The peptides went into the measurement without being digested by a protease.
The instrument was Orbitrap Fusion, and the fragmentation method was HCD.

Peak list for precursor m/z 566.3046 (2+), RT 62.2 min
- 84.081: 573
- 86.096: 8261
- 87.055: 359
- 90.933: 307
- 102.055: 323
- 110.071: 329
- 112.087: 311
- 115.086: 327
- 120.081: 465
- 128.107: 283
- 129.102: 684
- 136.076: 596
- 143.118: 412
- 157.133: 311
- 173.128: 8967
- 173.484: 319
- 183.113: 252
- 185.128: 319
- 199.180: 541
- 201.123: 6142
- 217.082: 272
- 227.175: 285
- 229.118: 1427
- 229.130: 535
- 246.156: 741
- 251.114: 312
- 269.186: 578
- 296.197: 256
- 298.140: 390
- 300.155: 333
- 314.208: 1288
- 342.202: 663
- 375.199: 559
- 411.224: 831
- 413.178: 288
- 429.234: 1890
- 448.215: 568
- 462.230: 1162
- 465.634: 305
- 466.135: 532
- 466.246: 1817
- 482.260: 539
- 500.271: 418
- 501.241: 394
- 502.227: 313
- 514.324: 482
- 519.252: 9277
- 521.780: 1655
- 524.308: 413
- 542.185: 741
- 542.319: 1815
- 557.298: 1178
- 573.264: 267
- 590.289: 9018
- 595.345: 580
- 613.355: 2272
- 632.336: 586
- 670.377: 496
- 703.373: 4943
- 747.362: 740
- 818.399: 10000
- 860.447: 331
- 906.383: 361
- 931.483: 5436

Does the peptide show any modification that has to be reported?
Modifications to report: none.

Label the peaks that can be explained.
246.156 = y2 +RA, 375.199 = y3 +E, 462.230 = y4 +S, 519.252 = y5 +G, 590.289 = y6 +A, 703.373 = y7 +L, 818.399 = y8 +D, 931.483 = y9 +I, 466.246 = y9++, 201.123 = b2 +SL, 314.208 = b3 +I, 429.234 = b4 +D, 542.319 = b5 +L, 613.355 = b6 +A, 670.377 = b7 +G, 521.780 = b10++ +SER, 229.130 = y2-NH3, 501.241 = y5-H2O, 502.227 = y5-NH3, 573.264 = y6-NH3, 183.113 = b2-H2O, 296.197 = b3-H2O, 411.224 = b4-H2O, 524.308 = b5-H2O, 595.345 = b6-H2O, 173.128 = a2, 514.324 = a5, 557.298 = p-H2O++, 157.133 = int. LA-CO, 185.128 = int. LA, 199.180 = int. LI-CO, 217.082 = int. SE, 227.175 = int. LI, 229.118 = int. ID, 300.155 = int. DLA, 342.202 = int. LID, 86.096 = immonium L/I, 102.055 = immonium E, 112.087 = immonium R-NH3

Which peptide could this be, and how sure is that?
SLIDLAGSERA
Conf.: 0.99
Alternatives: none found

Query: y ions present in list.
y2, y3, y4, y5, y6, y7, y8 and y9.

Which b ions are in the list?
b2, b3, b4, b5, b6, b7 and b10.

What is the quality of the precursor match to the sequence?
The theoretical m/z is 566.3039, which gives an error of +1.3 ppm.

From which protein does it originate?
Kinesin-like protein KIF18B (KIF18B, Q86Y91), residues 251 to 261 (not unique: other genes encoding it, 1).